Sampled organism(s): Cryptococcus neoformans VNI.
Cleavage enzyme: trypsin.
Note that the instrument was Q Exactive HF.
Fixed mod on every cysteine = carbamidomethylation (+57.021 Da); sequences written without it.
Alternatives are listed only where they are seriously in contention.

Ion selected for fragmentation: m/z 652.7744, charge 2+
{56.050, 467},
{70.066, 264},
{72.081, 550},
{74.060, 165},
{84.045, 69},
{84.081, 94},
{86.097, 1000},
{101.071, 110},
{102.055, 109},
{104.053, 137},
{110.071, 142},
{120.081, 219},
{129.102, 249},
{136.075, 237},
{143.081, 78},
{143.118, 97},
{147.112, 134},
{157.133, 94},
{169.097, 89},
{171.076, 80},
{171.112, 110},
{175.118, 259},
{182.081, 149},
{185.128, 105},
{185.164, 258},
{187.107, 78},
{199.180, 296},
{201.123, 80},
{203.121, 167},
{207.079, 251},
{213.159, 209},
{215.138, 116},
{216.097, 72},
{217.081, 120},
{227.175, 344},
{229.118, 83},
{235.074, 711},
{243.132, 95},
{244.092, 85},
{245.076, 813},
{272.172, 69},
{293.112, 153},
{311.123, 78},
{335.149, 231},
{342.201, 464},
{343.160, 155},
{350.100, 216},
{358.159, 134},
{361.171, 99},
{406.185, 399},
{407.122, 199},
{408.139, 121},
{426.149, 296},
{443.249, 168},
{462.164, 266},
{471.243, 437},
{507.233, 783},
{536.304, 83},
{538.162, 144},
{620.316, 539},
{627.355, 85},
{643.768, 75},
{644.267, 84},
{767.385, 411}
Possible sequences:
1) M(+15.99)SDGMFLTACR (prob. 0.99)
Molecular formula: C52H85N15O18S3
Intensity explained: 41%
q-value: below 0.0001
Protein: Isocitrate dehydrogenase [NAD] subunit 2, mitochondrial (CNAG_07363, J9VGW8)
Protein positions: 222-232
Protein's organism: Cryptococcus neoformans
Observed mass: 1303.534 Da
Fragment annotation: {"imm. T": 74.060, "imm. L/I": 86.097, "imm. M": 104.053, "imm. F": 120.081, "b2-CH4SO": 171.076, "y1": 175.118, "a2": 207.079, "b2": 235.074, "y2": 335.149, "b3": 350.100, "y3": 406.185, "b4": 407.122, "y4": 507.233, "b5": 538.162, "y5": 620.316, "p-H2O^2+": 643.768, "p-H2O^2+ iso1": 644.267, "y6": 767.385}